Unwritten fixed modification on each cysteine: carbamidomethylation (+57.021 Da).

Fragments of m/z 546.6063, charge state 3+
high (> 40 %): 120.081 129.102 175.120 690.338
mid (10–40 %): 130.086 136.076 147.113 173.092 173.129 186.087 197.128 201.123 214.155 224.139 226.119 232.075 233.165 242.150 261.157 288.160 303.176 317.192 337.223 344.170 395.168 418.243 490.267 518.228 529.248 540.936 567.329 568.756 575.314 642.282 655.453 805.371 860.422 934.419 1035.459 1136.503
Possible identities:
* QLIFTTEDN[Deamidated]GKENK [99%]
Modifications: deamidation on N9 | Chemical formula: C70H112N18O27 | Theoretical neutral mass: 1636.7944 Da | Precursor error: +1.6 ppm | Share of listed intensity explained: 59% | Measured neutral mass: 1636.797 Da | Residues whose order the peaks leave open: Q1-L2, G10-E12
Peak labels:
  147.11 y1
  261.16 y2
  575.31 y5
  288.16 y5 2+
  690.34 y6
  805.37 y7
  934.42 y8
  1035.46 y9
  518.23 y9 2+
  1136.50 y10
  568.76 y10 2+
  642.28 y11 2+
  242.15 b2
  129.10 y1-H2O
  130.09 y1-NH3
  224.14 b2-H2O
  337.22 b3-H2O
  214.16 a2
  540.94 parent-NH3 3+
  120.08 imm F

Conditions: Species sampled: Homo sapiens. Conditions of this sample: run type: blank. Proteins were proteolysed with trypsin. MS2 spectra: HCD, acquired on Q Exactive HF.